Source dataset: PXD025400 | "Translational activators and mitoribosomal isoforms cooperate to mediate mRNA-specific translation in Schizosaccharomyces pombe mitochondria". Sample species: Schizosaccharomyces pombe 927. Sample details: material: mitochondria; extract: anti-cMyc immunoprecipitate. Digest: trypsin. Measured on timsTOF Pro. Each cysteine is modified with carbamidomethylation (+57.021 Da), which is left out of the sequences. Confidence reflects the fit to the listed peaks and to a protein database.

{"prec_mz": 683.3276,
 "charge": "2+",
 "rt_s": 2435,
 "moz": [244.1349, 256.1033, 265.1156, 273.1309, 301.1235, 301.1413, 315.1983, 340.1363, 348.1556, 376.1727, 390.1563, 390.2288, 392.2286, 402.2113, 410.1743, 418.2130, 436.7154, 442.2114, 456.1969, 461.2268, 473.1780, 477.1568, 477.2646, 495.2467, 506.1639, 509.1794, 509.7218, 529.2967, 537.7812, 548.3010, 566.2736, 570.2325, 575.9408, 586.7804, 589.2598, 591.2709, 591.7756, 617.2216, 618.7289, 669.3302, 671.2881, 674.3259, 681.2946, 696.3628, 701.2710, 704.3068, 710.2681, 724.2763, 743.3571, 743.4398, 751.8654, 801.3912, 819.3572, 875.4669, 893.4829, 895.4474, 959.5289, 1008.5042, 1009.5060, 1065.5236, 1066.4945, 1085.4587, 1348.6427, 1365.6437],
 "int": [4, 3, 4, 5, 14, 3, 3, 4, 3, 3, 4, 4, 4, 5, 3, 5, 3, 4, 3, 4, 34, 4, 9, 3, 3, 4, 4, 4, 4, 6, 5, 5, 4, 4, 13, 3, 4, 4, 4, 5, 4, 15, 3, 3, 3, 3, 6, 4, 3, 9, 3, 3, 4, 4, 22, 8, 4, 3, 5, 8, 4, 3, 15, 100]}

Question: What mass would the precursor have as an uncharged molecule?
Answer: 1364.641 Da, calculated as (m/z − 1.00728) × 2.

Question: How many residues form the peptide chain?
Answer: It has 13 residues.

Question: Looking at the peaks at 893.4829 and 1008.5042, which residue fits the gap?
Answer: Peak-to-peak difference 115.0213; matches aspartate (D), residue mass 115.0269.

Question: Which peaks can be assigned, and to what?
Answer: y4+ (390.2288); y5+ (477.2646); y6+ (548.3010); y9+ (893.4829); y10+ (1008.5042); y11+ (1065.5236); b4+ (473.1780); b5+ (570.2325); b6+ (671.2881); y9-H2O+ (875.4669); b3-H2O+ (340.1363); a2+ (273.1309); p-H2O++ (674.3259); p+ (1365.6437)

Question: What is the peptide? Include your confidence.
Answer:
1) HYGDPTFASSGVK 99%

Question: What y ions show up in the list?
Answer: y4, y5, y6, y9, y10 and y11.

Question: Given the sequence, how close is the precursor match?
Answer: Expected m/z 683.3253; deviation +3.3 ppm.